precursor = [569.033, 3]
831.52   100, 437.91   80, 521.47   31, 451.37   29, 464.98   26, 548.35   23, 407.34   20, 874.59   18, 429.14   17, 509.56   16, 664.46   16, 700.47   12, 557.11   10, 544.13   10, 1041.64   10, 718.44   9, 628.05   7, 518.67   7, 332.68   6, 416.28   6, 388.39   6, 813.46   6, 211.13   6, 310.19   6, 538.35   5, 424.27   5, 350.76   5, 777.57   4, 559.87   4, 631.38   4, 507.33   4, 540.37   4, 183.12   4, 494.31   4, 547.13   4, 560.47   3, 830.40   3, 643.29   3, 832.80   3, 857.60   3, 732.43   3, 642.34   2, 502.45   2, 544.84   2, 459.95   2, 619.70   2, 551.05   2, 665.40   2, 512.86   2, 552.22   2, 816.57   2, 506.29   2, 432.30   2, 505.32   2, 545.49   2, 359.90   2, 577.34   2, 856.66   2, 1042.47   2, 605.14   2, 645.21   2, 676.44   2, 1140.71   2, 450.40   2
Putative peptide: (tmtpro)-NVLSLPIVNK(tmtpro) (99%)
Modifications: a TMTpro tag on the N-terminus and a TMTpro tag on K10
Theoretical neutral mass: 1704.0795 Da
Explained intensity: 69%
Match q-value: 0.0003
Organism: Mus musculus
Measured neutral mass: 1704.077 Da
Residues whose order the peaks leave open: N1-L3
Fragment assignments: 407.34 b5-18^2+, 416.28 b5^2+, 437.91 y5^2+, 451.37 y1, 464.98 b6^2+, 494.31 y6^2+, 521.47 b7^2+, 548.35 y2-17, 628.05 b9^2+, 631.38 b3, 664.46 y3, 665.40 y3 iso1, 700.47 b4-18, 718.44 b4, 777.57 y4, 831.52 b5, 857.60 y5-17, 874.59 y5, 1041.64 b7, 1042.47 b7 iso1, 1140.71 b8

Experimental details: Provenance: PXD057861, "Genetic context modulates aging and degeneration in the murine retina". Sample: Mus musculus. Recorded for this sample: material: retina; mixed conditions: nine mouse strains at 4, 12 and 18 months, both sexes, plus pooled carrier channel. Protease for the digest: trypsin. Instrument: Orbitrap Eclipse; fragmentation: CID. Expect fragment mass errors of up to 0.5 m/z.